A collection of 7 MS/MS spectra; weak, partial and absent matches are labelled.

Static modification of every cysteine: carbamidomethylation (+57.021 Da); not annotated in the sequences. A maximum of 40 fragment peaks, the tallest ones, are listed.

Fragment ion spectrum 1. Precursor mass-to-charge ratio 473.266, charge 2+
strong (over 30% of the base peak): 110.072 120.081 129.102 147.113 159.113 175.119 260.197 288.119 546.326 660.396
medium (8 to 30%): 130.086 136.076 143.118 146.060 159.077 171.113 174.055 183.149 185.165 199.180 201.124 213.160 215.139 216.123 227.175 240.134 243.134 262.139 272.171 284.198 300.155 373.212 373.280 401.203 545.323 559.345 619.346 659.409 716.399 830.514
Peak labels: {"y1": 147.11, "y2": 260.20, "y3": 373.28, "y5": 559.35, "y6": 660.40, "y1-H2O": 129.10, "y1-NH3": 130.09, "internal TGE": 288.12, "internal GEI": 300.16, "internal ITGE": 401.20}
Rank 1: DGITGEILK (95%)

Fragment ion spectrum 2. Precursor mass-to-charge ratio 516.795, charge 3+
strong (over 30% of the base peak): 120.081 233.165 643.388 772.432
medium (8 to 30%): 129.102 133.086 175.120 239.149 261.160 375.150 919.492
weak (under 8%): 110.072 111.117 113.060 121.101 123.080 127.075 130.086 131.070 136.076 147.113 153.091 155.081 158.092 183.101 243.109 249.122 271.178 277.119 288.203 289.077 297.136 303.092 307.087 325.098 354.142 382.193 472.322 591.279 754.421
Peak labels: no ion series assigned
Rank 1: no reliable match

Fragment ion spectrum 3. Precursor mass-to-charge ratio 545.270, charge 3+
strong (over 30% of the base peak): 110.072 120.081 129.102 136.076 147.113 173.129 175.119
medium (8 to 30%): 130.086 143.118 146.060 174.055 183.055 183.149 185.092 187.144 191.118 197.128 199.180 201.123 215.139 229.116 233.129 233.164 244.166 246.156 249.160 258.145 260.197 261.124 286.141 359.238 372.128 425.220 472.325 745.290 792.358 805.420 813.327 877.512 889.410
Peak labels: no ion series assigned
Rank 1: no confident match

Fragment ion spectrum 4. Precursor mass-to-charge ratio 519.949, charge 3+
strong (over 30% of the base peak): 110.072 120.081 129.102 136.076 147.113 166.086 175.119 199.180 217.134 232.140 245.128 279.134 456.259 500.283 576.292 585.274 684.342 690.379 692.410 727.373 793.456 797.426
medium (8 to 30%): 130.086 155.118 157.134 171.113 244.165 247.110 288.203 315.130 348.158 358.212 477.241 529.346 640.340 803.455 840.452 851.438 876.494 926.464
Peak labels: no ion series assigned
Rank 1: unknown

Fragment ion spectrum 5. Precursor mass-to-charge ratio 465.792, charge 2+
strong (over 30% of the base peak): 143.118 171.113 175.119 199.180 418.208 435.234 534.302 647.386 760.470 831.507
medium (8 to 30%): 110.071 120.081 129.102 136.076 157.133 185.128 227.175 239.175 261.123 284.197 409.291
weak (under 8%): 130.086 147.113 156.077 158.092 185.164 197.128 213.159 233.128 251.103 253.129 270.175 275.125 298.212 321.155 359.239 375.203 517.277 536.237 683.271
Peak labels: {"y1": 175.12, "y3": 435.23, "y4": 534.30, "y5": 647.39, "y6": 760.47, "y7": 831.51, "b2": 171.11, "b3": 284.20, "y1-NH3": 158.09, "y2-NH3": 321.16, "y3-NH3": 418.21, "y4-NH3": 517.28, "a2": 143.12, "internal AI-CO": 157.13, "internal AI": 185.13, "internal IV-CO": 185.16, "internal VP": 197.13, "internal II-CO": 199.18, "internal IV": 213.16, "internal II": 227.18, "internal PY-CO": 233.13, "internal PY": 261.12, "internal AII": 298.21, "imm Y": 136.08}
Rank 1: VAIIVPYR (98%)

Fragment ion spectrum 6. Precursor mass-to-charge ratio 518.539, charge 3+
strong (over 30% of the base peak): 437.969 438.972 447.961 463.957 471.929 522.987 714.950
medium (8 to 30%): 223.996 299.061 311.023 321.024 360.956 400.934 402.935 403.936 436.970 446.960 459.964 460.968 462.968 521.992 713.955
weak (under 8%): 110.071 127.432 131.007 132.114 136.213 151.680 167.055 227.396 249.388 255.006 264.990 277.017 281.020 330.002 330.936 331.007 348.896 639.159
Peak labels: no ion series assigned
Rank 1: no peptide assigned

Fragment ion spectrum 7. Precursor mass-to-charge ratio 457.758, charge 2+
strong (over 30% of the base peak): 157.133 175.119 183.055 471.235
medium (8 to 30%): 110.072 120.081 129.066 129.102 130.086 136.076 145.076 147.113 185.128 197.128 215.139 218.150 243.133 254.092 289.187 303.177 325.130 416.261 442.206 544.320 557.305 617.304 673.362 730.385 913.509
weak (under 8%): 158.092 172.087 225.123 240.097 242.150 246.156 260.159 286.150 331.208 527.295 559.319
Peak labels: no ion series assigned
Rank 1: unknown

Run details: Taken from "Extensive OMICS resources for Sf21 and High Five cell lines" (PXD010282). The study's record names Spodoptera frugiperda and Trichoplusia ni. Proteins were cut into peptides with trypsin. Fragments with a clear isotope pattern were recalculated as singly charged ions.